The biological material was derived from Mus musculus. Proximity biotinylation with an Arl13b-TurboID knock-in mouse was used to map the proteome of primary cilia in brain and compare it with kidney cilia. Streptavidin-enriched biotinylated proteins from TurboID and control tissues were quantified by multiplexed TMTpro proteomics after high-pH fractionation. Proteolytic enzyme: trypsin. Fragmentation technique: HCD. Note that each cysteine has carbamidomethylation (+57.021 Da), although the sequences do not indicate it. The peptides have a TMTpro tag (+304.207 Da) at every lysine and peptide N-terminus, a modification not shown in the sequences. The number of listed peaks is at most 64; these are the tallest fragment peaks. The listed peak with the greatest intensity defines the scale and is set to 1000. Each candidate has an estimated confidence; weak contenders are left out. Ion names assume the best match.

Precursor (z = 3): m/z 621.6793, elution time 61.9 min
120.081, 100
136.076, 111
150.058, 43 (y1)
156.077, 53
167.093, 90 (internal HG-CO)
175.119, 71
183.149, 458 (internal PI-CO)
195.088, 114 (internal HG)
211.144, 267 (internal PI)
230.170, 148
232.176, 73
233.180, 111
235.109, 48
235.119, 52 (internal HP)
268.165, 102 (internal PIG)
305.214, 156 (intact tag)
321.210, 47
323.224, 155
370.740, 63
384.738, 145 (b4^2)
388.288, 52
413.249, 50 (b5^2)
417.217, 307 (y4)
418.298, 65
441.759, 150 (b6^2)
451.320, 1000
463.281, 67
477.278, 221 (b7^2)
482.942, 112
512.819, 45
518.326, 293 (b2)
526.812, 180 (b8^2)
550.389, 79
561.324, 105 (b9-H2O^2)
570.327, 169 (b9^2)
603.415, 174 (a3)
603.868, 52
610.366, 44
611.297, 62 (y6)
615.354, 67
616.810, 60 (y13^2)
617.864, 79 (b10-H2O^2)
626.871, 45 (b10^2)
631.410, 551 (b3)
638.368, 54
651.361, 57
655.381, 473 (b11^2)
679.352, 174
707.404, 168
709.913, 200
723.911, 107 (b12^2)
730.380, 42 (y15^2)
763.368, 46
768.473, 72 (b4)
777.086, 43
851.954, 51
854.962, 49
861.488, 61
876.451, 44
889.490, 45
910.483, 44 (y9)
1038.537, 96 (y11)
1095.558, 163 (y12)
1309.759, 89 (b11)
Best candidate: VNIHGGAVSLGHPIGM (firm, 99%)
Calculated mass: 1862.0157 Da | Precursor error: +0.2 ppm | Backbone bonds with an ion: 13 of 15 | Peptide ends: one end was not made by the enzyme | Order not fixed by the main ion series: P13-G15